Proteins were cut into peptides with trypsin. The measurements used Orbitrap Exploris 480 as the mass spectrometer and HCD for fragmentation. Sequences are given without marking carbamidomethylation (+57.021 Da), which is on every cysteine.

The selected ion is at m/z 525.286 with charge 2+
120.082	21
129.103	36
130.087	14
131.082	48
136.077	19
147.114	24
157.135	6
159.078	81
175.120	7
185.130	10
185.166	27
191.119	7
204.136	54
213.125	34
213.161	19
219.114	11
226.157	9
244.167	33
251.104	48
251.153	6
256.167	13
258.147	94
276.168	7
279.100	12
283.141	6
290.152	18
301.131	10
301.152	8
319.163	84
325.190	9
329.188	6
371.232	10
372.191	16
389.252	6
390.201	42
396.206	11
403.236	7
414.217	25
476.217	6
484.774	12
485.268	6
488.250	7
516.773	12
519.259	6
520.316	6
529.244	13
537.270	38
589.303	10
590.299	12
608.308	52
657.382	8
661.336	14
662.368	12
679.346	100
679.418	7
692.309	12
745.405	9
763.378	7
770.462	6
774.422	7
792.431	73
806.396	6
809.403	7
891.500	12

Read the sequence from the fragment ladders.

A precursor at m/z 525.286 with charge 2+ means a neutral mass of 1048.557 Da.

From the C-terminus, the y series, with water plus one proton (19.018) as its origin:
y1 147.114: +128.096 = K
y2 204.136: +57.022 = G
y3 319.163: +115.027 = a mass that would fit D
y4 390.201: +71.038 = A
y5 537.270: +147.069 = F
y6 608.308: +71.038 = A
y7 679.346: +71.038 = A
y8 792.431: +113.085 = L/I
y9 891.500: +99.069 = V
Last y ion to MH+: 158.06 = a gap that could be A + S, or G + T

The b-ion series, read from the N-terminus, with a start of 1.007 (one proton):
b2 159.078: +158.071 = a gap that could be A + S, or G + T
b3 258.147: +99.069 = V
b4 371.232: +113.085 = L/I

Putting the steps together: <158.071>VLAAFA<115.027>GK. This is not a full sequence. Leu and Ile weigh the same, so both are written L.

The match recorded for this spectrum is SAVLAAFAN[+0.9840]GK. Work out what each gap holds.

- SA: calculated 158.069, observed 158.071
- N[+0.9840]: calculated 115.027, observed 115.027
The peptide's calculated mass is 1048.555 Da.

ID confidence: 0.99
Identified fragments: 679.35 -> y7; 258.15 -> b3; 319.16 -> y3; 159.08 -> b2; 792.43 -> y8; 204.14 -> y2; 608.31 -> y6; 131.08 -> a2; 390.20 -> y4; 537.27 -> y5; 129.10 -> y1-H2O; 185.17 -> internal VL-CO; 147.11 -> y1; 120.08 -> imm(F); 213.16 -> internal VL; 290.15 -> internal AAF; 372.19 -> y4-H2O; 130.09 -> y1-NH3; 256.17 -> internal LAA; 891.50 -> y9; 516.77 -> prec-NH3++; 219.11 -> internal AF; 185.13 -> internal LA; 371.23 -> b4; 301.15 -> y3-H2O; 403.24 -> internal LAAF; 191.12 -> internal AF-CO; 157.14 -> internal LA-CO